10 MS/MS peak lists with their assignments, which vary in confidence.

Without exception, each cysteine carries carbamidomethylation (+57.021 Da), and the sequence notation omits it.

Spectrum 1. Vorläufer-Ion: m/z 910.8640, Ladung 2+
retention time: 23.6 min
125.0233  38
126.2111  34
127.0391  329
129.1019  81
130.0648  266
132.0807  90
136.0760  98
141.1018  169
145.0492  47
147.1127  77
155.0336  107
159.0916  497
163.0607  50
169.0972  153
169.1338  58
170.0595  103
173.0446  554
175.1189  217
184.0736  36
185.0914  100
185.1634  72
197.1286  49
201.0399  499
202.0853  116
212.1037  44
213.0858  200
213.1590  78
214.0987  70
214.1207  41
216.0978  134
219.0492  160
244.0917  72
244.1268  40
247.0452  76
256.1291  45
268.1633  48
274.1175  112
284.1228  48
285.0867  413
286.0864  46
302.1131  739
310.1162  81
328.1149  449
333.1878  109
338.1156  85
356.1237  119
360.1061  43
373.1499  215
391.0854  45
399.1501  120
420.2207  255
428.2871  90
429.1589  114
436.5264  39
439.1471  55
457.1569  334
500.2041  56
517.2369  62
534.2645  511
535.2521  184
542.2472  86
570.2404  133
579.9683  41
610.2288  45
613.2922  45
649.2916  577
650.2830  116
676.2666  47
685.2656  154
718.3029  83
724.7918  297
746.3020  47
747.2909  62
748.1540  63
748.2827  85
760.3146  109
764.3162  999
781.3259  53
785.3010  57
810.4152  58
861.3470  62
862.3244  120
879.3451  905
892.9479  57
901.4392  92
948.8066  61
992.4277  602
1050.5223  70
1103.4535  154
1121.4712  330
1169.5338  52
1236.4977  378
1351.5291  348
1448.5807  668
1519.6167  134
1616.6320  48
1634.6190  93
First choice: WDAPDDELDN(+0.98)DNSSAR (prob. 0.90); or WDAPDDELDNDN(+0.98)SSAR (prob. 0.05)
Same sequence; the site is what is uncertain.
Molecular formula: C73H105N21O34
Mass error: +0.1 ppm
Precursor neutral mass: 1819.713 Da
Stretches of unproven order: W1-D2, S14-A15
Assigned peaks for the first candidate:
mz,ion
175.1189,y1
333.1878,y3
420.2207,y4
534.2645,y5
649.2916,y6
764.3162,y7
879.3451,y8
992.4277,y9
1121.4712,y10
1236.4977,y11
1351.5291,y12
676.2666,y12 2+
1448.5807,y13
724.7918,y13 2+
1519.6167,y14
760.3146,y14 2+
302.1131,b2
373.1499,b3
517.2369,y5-NH3
746.3020,y7-H2O
747.2909,y7-NH3
862.3244,y8-NH3
1103.4535,y10-H2O
1616.6320,y15-H2O
274.1175,a2
141.1018,AP-CO internal
169.0972,AP internal
185.0914,PD-CO internal
213.0858,PD internal
284.1228,DAP internal
328.1149,PDD internal
360.1061,DDE internal
399.1501,DAPD internal
457.1569,PDDE internal
570.2404,PDDEL internal
685.2656,PDDELD internal
159.0916,immonium W

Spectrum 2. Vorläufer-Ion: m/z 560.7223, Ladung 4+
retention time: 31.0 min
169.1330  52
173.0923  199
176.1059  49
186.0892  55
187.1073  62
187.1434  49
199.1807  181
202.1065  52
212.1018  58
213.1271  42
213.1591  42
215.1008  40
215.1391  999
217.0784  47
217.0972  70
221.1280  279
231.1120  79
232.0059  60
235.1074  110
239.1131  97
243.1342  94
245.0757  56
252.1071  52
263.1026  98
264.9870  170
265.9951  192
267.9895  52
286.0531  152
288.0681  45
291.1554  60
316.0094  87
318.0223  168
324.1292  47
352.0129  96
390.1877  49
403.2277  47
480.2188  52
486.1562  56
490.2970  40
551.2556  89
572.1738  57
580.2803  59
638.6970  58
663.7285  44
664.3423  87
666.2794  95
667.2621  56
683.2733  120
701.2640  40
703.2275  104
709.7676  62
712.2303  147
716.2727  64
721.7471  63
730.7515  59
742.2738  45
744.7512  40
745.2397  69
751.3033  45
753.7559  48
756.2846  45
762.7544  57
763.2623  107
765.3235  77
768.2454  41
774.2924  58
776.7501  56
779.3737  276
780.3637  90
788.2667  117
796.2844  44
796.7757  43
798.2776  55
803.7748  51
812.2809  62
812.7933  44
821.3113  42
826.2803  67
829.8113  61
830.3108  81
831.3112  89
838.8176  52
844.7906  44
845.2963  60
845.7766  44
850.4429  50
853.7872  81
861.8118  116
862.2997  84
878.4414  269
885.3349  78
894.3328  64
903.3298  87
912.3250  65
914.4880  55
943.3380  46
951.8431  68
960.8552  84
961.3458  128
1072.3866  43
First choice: ATFDEEEGRDEYDEVAMPV + a calcium ion in place of two protons (+37.947 Da) (site open) (prob. 0.90)
Precursor neutral mass: 2238.860 Da
Assigned peaks:
mz,ion
215.1391,y2
683.2733,y6
961.3458,y8
709.7676,y12 2+
774.2924,y13 2+
838.8176,y14 2+
903.3298,y15 2+
960.8552,y16 2+
173.0923,b2
912.3250,b15 2+
943.3380,y8-H2O
1072.3866,y9-H2O
701.2640,y12-NH3 2+
829.8113,y14-H2O 2+
830.3108,y14-NH3 2+
894.3328,y15-H2O 2+
951.8431,y16-H2O 2+
853.7872,b14-H2O 2+

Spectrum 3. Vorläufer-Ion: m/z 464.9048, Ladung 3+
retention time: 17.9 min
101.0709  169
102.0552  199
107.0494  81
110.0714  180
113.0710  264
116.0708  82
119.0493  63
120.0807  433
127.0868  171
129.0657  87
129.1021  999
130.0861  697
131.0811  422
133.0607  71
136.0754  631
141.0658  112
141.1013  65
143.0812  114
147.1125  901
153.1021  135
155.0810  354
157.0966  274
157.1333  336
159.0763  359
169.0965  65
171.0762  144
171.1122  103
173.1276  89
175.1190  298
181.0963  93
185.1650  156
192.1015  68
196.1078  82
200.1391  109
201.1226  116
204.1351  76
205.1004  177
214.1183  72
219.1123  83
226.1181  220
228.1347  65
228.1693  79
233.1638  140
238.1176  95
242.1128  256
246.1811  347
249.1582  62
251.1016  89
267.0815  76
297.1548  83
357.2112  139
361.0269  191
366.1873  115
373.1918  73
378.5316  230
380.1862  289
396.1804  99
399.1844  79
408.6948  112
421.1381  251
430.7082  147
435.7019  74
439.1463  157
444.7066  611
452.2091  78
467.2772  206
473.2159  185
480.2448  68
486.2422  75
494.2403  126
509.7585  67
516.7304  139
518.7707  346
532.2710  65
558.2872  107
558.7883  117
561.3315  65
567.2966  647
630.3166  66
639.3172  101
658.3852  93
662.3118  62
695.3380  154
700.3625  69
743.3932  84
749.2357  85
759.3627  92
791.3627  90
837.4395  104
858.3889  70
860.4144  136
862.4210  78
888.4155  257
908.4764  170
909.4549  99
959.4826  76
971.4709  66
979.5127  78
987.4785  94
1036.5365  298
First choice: ASTPGAAAQIQEVK and a sodium ion in place of a proton (+21.982 Da), position not fixed by the fragments (prob. 0.90)
Precursor neutral mass: 1391.693 Da
Assigned peaks:
mz,ion
147.1125,y1
246.1811,y2
837.4395,y7
908.4764,y8
979.5127,y9
1036.5365,y10
518.7707,y10 2+
567.2966,y11 2+
378.5316,y11 3+
159.0763,b2
129.1021,y1-H2O
130.0861,y1-NH3
228.1693,y2-H2O
558.2872,y11-H2O 2+
558.7883,y11-NH3 2+
141.0658,b2-H2O
242.1128,b3-H2O
131.0811,a2
214.1183,AAA internal
226.1181,PGA internal
297.1548,PGAA internal
101.0709,immonium Q

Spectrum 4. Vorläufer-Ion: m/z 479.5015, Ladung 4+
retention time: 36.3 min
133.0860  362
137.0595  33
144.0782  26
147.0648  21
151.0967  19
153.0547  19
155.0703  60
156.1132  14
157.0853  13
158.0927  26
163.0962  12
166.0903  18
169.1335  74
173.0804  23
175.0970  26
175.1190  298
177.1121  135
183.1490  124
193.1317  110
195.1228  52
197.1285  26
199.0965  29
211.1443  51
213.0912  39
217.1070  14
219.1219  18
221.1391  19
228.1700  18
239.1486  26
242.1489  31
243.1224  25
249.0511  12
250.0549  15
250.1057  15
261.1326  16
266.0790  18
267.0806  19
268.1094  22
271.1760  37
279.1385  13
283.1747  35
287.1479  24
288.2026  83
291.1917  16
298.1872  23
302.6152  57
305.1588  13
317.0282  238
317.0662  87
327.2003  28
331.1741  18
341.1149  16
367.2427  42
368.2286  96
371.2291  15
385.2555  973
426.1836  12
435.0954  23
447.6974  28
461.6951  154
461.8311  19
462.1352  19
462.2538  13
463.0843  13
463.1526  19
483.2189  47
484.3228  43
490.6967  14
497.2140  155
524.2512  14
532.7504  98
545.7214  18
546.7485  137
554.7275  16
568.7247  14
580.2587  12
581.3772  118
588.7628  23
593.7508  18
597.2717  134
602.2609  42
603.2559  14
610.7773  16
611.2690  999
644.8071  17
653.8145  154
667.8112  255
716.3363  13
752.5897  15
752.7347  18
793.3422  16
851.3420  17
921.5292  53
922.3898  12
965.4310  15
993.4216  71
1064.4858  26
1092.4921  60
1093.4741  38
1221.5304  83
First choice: LQEAAELEAVELPVPIR and a calcium ion in place of two protons (+37.947 Da), position not fixed by the fragments (prob. 0.90)
Precursor neutral mass: 1913.977 Da
Assigned peaks:
mz,ion
175.1190,y1
288.2026,y2
385.2555,y3
193.1317,y3 2+
484.3228,y4
581.3772,y5
291.1917,y5 2+
242.1489,b2
793.3422,b7
922.3898,b8
993.4216,b9
1092.4921,b10
1221.5304,b11
158.0927,y1-NH3
271.1760,y2-NH3
367.2427,y3-H2O
368.2286,y3-NH3
463.1526,b4-NH3
965.4310,a9

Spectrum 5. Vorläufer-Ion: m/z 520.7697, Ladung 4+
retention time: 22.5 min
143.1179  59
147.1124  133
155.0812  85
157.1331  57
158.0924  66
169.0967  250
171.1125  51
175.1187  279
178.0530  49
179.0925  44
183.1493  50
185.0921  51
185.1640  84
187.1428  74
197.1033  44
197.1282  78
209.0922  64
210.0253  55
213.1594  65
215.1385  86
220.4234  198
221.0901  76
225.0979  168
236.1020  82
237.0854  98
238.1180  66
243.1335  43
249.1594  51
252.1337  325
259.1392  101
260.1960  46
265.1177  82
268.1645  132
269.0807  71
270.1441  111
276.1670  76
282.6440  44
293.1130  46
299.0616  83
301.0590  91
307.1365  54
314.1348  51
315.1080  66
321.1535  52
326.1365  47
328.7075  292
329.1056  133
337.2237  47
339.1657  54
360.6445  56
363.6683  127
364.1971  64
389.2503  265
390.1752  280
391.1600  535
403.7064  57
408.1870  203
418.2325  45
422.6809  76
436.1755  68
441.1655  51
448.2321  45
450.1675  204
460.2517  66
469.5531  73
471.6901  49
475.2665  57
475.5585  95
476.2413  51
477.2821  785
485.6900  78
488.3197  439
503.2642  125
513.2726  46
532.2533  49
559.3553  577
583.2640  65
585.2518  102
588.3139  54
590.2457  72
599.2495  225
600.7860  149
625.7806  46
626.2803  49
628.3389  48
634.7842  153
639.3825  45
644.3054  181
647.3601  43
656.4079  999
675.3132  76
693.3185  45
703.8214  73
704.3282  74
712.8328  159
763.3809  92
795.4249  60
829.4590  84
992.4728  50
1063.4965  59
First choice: HSHAGELEALGGVKPAVLTR plus a calcium ion in place of two protons (+37.947 Da), site not determined (prob. 0.90)
Precursor neutral mass: 2079.050 Da
Assigned peaks:
mz,ion
175.1187,y1
276.1670,y2
389.2503,y3
488.3197,y4
559.3553,y5
656.4079,y6
328.7075,y6 2+
225.0979,b2
329.1056,b6 2+
450.1675,b8 2+
485.6900,b9 2+
599.2495,b12 2+
712.8328,b14 2+
475.5585,b14 3+
158.0924,y1-NH3
259.1392,y2-NH3
639.3825,y6-NH3
441.1655,b8-H2O 2+
590.2457,b12-H2O 2+
703.8214,b14-H2O 2+
197.1033,a2
268.1645,PAV internal
704.3282,b14-H2O 2+ iso1

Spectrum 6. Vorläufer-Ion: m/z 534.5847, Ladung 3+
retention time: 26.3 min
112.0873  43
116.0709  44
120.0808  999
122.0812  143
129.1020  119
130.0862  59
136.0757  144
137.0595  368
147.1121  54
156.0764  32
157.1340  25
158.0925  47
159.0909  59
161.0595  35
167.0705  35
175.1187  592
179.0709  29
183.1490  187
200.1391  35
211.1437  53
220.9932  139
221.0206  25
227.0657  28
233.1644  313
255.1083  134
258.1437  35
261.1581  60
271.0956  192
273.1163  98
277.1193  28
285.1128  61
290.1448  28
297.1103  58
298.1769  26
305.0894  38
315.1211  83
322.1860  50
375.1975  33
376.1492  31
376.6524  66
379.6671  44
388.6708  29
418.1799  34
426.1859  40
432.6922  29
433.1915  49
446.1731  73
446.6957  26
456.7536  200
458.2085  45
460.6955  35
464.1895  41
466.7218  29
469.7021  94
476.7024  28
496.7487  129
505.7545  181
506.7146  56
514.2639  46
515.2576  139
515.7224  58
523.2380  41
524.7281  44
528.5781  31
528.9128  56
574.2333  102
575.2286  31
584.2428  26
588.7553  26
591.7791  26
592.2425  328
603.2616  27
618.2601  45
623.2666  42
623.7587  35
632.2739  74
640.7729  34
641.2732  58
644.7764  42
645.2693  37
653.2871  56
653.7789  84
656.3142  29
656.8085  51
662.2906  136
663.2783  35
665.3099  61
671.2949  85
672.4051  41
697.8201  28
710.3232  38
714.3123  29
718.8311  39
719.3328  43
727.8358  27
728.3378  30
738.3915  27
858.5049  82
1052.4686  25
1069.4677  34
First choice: FIFEDQIRPQDR and a calcium ion in place of two protons (+37.947 Da), position not fixed by the fragments (prob. 0.90)
Precursor neutral mass: 1600.732 Da
Assigned peaks:
mz,ion
175.1187,y1
290.1448,y2
515.2576,y4
456.7536,y7 2+
514.2639,y8 2+
671.2949,y10 2+
727.8358,y11 2+
261.1581,b2
575.2286,b4
656.8085,b10 2+
714.3123,b11 2+
158.0925,y1-NH3
273.1163,y2-NH3
505.7545,y8-NH3 2+
588.7553,y9-H2O 2+
662.2906,y10-H2O 2+
718.8311,y11-H2O 2+
719.3328,y11-NH3 2+
1069.4677,b8-H2O
233.1644,a2
528.5781,precursor-H2O 3+
528.9128,precursor-NH3 3+
112.0873,immonium R-NH3
120.0808,immonium F
728.3378,y11 2+ iso1

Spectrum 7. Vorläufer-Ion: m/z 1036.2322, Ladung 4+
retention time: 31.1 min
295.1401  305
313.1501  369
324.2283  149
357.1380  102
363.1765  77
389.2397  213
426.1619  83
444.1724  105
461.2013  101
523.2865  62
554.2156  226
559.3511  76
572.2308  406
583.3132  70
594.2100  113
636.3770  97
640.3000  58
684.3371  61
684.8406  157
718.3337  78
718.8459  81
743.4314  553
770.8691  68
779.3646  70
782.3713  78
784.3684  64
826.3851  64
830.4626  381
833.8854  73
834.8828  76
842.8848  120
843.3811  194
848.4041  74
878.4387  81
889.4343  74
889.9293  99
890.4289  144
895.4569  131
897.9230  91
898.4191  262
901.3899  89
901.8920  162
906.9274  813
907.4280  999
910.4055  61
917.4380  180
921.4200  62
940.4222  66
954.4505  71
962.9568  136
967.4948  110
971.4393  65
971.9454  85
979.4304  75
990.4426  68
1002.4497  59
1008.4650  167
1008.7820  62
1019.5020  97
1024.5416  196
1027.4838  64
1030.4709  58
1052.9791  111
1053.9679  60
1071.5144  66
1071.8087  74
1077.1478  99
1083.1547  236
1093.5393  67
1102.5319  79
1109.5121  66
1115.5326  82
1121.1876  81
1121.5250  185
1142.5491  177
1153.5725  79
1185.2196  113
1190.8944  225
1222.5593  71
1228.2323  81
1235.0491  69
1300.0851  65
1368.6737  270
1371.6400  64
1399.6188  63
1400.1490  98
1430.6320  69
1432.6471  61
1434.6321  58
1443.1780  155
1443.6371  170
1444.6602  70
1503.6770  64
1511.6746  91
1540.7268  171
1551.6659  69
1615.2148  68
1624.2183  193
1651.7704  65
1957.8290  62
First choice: SGDPSQPLLPQHSSLETQLFCEQGDGGTEGHSPSGILEK + a sodium ion in place of a proton (+21.982 Da) (site open) (prob. 0.90)
Precursor neutral mass: 4140.900 Da
Assigned peaks:
mz,ion
389.2397,y3
559.3511,y5
743.4314,y7
830.4626,y8
1024.5416,y10
1153.5725,y11
1368.6737,y14
684.8406,y14 2+
1540.7268,y16
770.8691,y16 2+
834.8828,y17 2+
1957.8290,y19
979.4304,y19 2+
1052.9791,y20 2+
1109.5121,y21 2+
1399.6188,y26 2+
1511.6746,y28 2+
1624.2183,y30 2+
1083.1547,y30 3+
1190.8944,y33 3+
357.1380,b4
444.1724,b5
572.2308,b6
782.3713,b8
895.4569,b9
848.4041,b16 2+
962.9568,b18 2+
1019.5020,b19 2+
1444.6602,b27 2+
1651.7704,y17-NH3
826.3851,y17-NH3 2+
1434.6321,y27-NH3 2+
1615.2148,y30-H2O 2+
426.1619,b5-H2O
554.2156,b6-H2O
878.4387,b9-NH3
1102.5319,b11-H2O
889.9293,b17-H2O 2+
890.4289,b17-NH3 2+
954.4505,b18-NH3 2+
295.1401,PSQ-H2O internal
313.1501,PSQ internal
324.2283,PLL internal
363.1765,PQH internal
523.2865,PSQPL internal

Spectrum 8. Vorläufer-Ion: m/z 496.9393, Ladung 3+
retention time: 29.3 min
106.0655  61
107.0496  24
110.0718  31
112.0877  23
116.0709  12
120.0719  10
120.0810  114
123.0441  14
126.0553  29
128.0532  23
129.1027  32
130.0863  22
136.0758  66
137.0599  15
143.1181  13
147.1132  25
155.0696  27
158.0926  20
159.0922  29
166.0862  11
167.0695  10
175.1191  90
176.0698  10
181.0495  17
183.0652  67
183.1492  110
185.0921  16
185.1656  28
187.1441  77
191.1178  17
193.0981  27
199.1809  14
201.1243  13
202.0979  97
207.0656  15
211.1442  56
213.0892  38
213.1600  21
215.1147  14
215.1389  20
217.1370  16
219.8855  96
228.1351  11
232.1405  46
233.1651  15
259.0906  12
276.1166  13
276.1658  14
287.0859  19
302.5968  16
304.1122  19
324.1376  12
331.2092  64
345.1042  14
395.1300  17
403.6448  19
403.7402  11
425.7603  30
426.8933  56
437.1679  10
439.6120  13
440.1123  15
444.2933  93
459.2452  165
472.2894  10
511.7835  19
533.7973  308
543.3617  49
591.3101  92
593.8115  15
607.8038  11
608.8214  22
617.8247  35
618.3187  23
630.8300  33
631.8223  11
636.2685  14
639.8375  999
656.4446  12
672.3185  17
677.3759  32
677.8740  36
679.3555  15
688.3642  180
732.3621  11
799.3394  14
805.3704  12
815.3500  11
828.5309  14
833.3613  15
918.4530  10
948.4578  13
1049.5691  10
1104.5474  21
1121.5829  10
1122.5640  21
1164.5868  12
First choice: IPPDSEATLVLVGR with a sodium ion in place of a proton (+21.982 Da) (unlocalised) (prob. 0.90)
Precursor neutral mass: 1487.796 Da
Assigned peaks:
mz,ion
175.1191,y1
232.1405,y2
331.2092,y3
444.2933,y4
543.3617,y5
656.4446,y6
828.5309,y8
533.7973,y10 2+
591.3101,y11 2+
639.8375,y12 2+
426.8933,y12 3+
688.3642,y13 2+
459.2452,y13 3+
211.1442,b2
833.3613,b8
158.0926,y1-NH3
215.1147,y2-NH3
1049.5691,y10-NH3
1164.5868,y11-NH3
630.8300,y12-H2O 2+
679.3555,y13-H2O 2+
815.3500,b8-H2O
183.1492,a2
805.3704,a8
185.0921,PD-CO internal
185.1656,LV-CO internal
187.1441,TL-CO internal
213.0892,PD internal
213.1600,LV internal
215.1389,TL internal
112.0877,immonium R-NH3

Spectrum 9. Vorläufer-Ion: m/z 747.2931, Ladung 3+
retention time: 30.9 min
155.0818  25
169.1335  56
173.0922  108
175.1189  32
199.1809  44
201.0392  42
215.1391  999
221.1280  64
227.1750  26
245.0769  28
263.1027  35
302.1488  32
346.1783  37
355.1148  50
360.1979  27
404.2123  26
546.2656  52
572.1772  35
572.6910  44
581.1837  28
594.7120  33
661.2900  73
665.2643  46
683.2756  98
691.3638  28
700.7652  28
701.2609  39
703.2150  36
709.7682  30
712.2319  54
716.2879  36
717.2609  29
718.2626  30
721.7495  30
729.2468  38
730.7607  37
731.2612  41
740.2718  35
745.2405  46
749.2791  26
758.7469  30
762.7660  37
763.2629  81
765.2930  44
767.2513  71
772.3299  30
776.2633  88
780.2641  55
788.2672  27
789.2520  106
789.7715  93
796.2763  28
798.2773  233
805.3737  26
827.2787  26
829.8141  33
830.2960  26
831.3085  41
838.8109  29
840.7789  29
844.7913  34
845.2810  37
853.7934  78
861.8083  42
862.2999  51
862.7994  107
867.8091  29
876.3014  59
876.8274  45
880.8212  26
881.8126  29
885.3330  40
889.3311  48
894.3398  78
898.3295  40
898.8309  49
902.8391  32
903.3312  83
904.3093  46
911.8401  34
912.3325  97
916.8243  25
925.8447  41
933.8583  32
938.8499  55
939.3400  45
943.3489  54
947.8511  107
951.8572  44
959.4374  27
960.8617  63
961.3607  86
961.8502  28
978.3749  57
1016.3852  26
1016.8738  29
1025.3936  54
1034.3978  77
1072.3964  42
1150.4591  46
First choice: not identified
Precursor neutral mass: 2238.857 Da

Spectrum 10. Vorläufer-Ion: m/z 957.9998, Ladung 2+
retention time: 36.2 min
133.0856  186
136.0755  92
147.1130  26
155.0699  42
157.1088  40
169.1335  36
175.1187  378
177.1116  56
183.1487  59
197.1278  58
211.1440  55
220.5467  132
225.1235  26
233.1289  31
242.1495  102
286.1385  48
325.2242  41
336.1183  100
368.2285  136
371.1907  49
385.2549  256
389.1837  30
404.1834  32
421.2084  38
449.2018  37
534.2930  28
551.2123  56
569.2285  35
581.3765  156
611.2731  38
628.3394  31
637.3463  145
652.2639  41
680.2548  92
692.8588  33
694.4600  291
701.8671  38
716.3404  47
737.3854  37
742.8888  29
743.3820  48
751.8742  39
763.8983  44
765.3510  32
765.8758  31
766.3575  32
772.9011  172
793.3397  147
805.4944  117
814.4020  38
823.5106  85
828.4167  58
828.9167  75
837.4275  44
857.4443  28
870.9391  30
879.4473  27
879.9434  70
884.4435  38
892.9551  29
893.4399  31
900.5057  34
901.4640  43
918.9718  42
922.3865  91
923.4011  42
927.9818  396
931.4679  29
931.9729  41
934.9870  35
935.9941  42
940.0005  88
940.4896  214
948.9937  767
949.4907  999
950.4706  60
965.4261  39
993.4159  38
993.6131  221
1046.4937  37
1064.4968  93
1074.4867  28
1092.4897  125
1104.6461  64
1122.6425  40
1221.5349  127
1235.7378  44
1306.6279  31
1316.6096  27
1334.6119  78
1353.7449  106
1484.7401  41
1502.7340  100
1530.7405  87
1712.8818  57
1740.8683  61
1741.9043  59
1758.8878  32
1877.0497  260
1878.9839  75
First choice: not identified
Precursor neutral mass: 1913.985 Da

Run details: The peptides come from proteins digested with trypsin. Instrument: Q Exactive HF, HCD.